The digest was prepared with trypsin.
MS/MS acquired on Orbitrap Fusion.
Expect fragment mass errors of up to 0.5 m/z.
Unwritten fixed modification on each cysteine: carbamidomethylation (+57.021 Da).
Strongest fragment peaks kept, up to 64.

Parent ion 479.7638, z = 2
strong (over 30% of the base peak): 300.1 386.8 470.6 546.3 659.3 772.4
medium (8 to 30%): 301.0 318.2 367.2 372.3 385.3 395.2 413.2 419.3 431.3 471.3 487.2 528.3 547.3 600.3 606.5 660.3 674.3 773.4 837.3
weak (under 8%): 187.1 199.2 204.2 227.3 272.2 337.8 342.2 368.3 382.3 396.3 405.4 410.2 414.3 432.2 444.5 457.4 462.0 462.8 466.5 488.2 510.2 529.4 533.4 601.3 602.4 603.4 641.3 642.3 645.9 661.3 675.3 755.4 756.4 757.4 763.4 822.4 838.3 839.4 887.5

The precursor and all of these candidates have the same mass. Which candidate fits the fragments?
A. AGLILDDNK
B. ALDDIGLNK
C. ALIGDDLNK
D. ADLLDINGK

Option D, ADLLDINGK.

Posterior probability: 99%
Identified fragments: 204.2 y2+, 272.2 a3+, 300.1 b3+, 318.2 y3+, 386.8 y7++, 395.2 b4-H2O+, 396.3 b4-H2O+ isotope, 413.2 b4+, 431.3 y4+, 432.2 y4+ isotope, 470.6 precursor-H2O++, 510.2 b5-H2O+, 528.3 b5+ or y5-H2O+, 546.3 y5+, 547.3 y5+ isotope, 659.3 y6+, 660.3 y6+ isotope, 755.4 b7+, 756.4 b7+ isotope, 772.4 y7+, 773.4 y7+ isotope, 887.5 y8+